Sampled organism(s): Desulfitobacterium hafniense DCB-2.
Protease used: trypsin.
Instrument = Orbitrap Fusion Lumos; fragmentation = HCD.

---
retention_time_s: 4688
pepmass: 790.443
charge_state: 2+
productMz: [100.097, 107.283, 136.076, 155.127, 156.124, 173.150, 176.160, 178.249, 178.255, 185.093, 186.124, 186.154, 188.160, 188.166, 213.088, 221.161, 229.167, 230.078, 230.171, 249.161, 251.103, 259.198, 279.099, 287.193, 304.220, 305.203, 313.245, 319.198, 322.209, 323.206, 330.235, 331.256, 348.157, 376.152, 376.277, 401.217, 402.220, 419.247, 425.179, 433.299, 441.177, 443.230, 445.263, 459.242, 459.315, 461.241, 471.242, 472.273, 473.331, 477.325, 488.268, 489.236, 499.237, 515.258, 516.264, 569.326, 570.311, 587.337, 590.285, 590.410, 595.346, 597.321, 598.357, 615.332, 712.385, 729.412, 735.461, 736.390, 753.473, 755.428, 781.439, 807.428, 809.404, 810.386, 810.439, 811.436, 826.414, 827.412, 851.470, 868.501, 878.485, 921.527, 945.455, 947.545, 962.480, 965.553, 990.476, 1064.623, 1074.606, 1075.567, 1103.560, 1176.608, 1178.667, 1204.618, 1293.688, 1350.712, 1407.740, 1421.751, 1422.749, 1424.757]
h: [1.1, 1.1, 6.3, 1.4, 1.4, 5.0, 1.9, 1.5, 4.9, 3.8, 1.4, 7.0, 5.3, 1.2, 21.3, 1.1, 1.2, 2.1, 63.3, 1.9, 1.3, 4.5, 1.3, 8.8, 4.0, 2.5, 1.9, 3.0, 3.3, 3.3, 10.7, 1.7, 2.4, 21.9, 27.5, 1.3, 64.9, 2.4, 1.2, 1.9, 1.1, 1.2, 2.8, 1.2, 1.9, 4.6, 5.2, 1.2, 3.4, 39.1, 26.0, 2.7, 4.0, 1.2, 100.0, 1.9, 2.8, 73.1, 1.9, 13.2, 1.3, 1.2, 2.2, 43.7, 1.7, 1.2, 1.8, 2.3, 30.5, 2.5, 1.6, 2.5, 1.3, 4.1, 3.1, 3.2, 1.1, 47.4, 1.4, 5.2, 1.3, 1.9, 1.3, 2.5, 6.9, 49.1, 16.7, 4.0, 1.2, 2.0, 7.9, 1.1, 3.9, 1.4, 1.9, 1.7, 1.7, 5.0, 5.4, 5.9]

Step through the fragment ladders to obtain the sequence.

Given a precursor m/z of 790.443 and a charge of 2+, the neutral mass equals 1578.871 Da.

The y series goes from the C-terminus, and its starting value is water plus a proton (19.018):
y1 376.277: +357.259 = K(+229.16)
y2 477.325: +101.048 = T
y3 590.410: +113.085 = L/I
y4 753.473: +163.063 = Y
y5 868.501: +115.028 = D
y6 965.553: +97.052 = P
y7 1064.623: +99.070 = V
y8 1178.667: +114.044 = N
y9 1293.688: +115.021 = D
Last y ion to MH+: 286.19 = G with the terminal +229.16

b series from the N-terminal end, starting value H+ (1.007):
b1 287.193: +286.186 = G with the terminal +229.16
b2 402.220: +115.027 = D
b3 516.264: +114.044 = N
b4 615.332: +99.068 = V
b5 712.385: +97.053 = P
b6 827.412: +115.027 = D
b7 990.476: +163.064 = Y
b8 1103.560: +113.084 = L/I
b9 1204.618: +101.058 = T
(MH+ - H2O) less the final b ion: 357.25 = K(+229.16)

Match: [TMT6plex]-GDNVPDYITK[TMT6plex], calculated mass 1578.866 Da. The steps do not tell L from I, so the letters chosen there are not shown by the ladders.

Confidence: 99%
Annotation:
Y immonium 136.076
int. PD-CO 185.093
int. PD 213.088
int. DN 230.078
whole tag 230.171
int. DY-CO 251.103
a1 259.198
int. DY 279.099
b1 287.193
int. PDY 376.152
y1 376.277
b2 402.220
y2-H2O 459.315
y2 477.325
a3 488.268
int. PDYI 489.236
b3-NH3 499.237
b3 516.264
a4 587.337
int. PDYIT 590.285
y3 590.410
b4-H2O 597.321
b4 615.332
b5 712.385
y4-H2O 735.461
y4 753.473
precursor-H2O^2+ 781.439
b6-H2O 809.404
b6-NH3 810.386
b6 827.412
y5-NH3 851.470
y5 868.501
y6-H2O 947.545
a7 962.480
y6 965.553
b7 990.476
y7 1064.623
a8 1075.567
b8 1103.560
a9 1176.608
y8 1178.667
b9 1204.618
y9 1293.688